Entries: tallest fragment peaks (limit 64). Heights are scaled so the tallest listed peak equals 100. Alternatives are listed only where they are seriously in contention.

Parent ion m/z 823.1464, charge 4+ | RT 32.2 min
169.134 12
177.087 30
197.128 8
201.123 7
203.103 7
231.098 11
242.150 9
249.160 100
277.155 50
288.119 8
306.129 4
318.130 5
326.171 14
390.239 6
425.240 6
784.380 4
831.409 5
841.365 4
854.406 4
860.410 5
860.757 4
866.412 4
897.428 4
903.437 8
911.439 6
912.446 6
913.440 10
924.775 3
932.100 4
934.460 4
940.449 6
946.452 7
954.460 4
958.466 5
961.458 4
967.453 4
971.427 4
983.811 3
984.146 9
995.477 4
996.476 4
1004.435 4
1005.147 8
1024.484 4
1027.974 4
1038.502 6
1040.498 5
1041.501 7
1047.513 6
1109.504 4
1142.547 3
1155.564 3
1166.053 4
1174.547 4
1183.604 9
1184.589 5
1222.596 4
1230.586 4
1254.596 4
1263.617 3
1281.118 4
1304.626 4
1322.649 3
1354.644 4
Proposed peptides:
1. LYLQM(ox)WEHYAAGNKPDHM(ox)IKPVEVTESA (90%)
Modifications: oxidation on M5 and oxidation on M18; Chemical formula: C147H221N37O45S2; Theoretical neutral mass: 3288.5584 Da; Error: -0.6 ppm; Cleavages seen: 11 of 27; Protein match: UDP-N-acetylglucosamine--peptide N-acetylglucosaminyltransferase 110 kDa subunit (OGT, O15294); Measured neutral mass: 3288.556 Da; Residues the ladder does not order: L1-Y2, M5-E7, H8-A11, G12-D16, H17-M18, P21-T25, S27-A28
Marked peaks: {"y2": 177.087, "y3": 306.129, "y8": 831.409, "y17^2": 934.460, "y21^2": 1155.564, "y24^3": 924.775, "y26^3": 1005.147, "b2": 277.155, "b3": 390.239, "b16^2": 967.453, "b18^2": 1109.504, "b19^2": 1166.053, "b25^3": 995.477, "b26^3": 1038.502, "y3-H2O": 288.119, "y18-NH3^2": 961.458, "y23-NH3^2": 1304.626, "a2": 249.160, "int PV-CO": 169.134, "int PV": 197.128, "int VT": 201.123, "int TE-CO": 203.103, "int TE": 231.098, "int LQ": 242.150, "int TES": 318.130, "int PVE": 326.171, "int PVEV": 425.240}

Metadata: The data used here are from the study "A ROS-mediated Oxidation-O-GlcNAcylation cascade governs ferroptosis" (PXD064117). Organism: Homo sapiens. FOXK2 immunoprecipitates digested by S-Trap with trypsin/LysC; OGT gel bands in-gel trypsin digested, C8 ZipTip cleanup. nanoAcquity UPLC C18 nanoLC on Orbitrap Fusion Lumos; HCD-product-dependent EThcD for FOXK2, HCD for OGT. Sample details: material: gel band of OGT protein; extract: SDS-PAGE in-gel trypsin digest. Protein cleavage by trypsin. Setup: Orbitrap Fusion Lumos, HCD.